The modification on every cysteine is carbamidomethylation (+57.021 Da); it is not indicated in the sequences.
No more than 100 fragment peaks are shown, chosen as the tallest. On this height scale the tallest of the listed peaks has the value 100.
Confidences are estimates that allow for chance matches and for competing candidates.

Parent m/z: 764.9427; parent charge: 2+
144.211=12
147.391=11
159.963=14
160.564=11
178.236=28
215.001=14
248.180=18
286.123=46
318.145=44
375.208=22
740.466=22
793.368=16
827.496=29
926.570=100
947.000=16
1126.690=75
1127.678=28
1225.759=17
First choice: MTAVSIVSPLELIR, good, 90%
Modified residues: none
Formula: C68H121N17O20S
Share of listed intensity explained: 55%
Bonds covered: 5 of 13
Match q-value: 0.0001
Protein's organism: Trichoplusia ni
Fragment assignments:
740.466: y6
827.496: y7 +S
926.570: y8 +V
1126.690: y10 +SI
1225.759: y11 +V
286.123: b3-H2O

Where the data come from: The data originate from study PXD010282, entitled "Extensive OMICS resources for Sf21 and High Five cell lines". Species in the dataset: Spodoptera frugiperda and Trichoplusia ni. Conditions of this sample: strain: High Five; material: cells; extract: tryptic peptides, high pH reversed-phase prefractionated; method: MaxQuant Andromeda peak list, HCD FTMS. Proteolysis: trypsin. Peaks come from MaxQuant's processed lists, in which most multiply charged fragments are given as 1+.